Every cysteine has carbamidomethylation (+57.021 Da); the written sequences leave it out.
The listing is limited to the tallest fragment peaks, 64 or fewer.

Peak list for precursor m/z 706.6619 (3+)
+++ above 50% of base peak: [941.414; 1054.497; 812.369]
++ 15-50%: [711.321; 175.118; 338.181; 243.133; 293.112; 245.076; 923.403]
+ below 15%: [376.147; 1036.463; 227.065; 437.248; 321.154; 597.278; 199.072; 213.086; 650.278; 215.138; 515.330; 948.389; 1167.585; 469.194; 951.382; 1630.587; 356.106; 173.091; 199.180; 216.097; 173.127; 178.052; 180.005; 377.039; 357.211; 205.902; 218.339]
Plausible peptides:
- EDELYETAIIETNCVYR (prob. 0.99)
Mods: only the fixed ones
Calculated monoisotopic mass: 2116.9623 Da
Backbone bonds with an ion: 10 of 16
Precursor neutral mass: 2116.964 Da
Annotation:
* 175.118 = y1
* 338.181 = y2
* 437.248 = y3
* 597.278 = y4
* 711.321 = y5
* 812.369 = y6
* 941.414 = y7
* 1054.497 = y8
* 1167.585 = y9
* 245.076 = b2
* 951.382 = b8
* 321.154 = y2-17
* 923.403 = y7-18
* 227.065 = b2-18
* 356.106 = b3-18
* 469.194 = b4-18
* 173.091 = int TA
* 215.138 = int EL-28
* 216.097 = int TN
* 243.133 = int EL
* 293.112 = int YE

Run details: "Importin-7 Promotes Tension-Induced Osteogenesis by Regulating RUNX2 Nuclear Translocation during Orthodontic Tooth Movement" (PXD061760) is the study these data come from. Biological source: Rattus norvegicus. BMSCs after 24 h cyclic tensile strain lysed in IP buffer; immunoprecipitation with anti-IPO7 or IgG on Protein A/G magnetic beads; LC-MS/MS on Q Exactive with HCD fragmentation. Sample conditions: material: bone marrow mesenchymal stem cells (lysate); pull-down: IgG control; extract: immunoprecipitate. Digestion of the proteins employed trypsin. Analysis was carried out on Q Exactive. Peaks come from MaxQuant's processed lists, in which most multiply charged fragments are given as 1+.